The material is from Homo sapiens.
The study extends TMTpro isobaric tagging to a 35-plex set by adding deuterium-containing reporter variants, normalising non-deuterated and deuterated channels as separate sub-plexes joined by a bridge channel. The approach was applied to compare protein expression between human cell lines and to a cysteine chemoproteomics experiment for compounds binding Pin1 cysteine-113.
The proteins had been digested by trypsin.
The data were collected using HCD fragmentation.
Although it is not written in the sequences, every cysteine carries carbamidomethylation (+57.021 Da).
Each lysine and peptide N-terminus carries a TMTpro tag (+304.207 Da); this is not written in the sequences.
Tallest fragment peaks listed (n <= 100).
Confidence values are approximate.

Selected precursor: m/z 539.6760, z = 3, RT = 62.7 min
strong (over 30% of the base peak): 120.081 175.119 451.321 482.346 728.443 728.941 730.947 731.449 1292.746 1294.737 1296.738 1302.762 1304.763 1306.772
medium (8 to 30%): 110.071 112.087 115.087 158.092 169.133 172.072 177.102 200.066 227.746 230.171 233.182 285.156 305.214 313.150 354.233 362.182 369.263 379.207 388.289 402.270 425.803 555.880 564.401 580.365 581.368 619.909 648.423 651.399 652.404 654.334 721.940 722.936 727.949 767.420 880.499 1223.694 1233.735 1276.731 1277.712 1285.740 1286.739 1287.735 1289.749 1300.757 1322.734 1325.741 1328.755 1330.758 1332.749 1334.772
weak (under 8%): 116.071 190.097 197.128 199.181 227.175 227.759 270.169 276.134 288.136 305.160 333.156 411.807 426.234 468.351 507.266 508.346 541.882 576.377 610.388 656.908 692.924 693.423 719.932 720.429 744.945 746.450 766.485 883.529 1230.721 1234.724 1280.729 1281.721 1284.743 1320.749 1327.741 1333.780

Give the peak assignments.
imm(F): 120.081
y1: 175.119
b3++: 482.346
y1-NH3: 158.092
b2++: 425.803
y7: 880.499
y5: 654.334
b4++: 555.880
y6: 767.420
b6++: 648.423
b5++: 619.909
imm(R-NH3): 112.087
whole tag: 305.214
b1++: 369.263
y3: 379.207
y3-NH3: 362.182
y2-NH3: 305.160
y4: 507.266

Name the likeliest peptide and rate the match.
KLLFQGFR
Match confidence: 0.99
Other possibilities: n/a

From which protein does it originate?
Serine/threonine-protein kinase B-raf (BRAF, P15056), residues 253 to 260.

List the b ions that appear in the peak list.
b1, b2, b3, b4, b5 and b6.

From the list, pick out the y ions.
y1, y3, y4, y5, y6 and y7.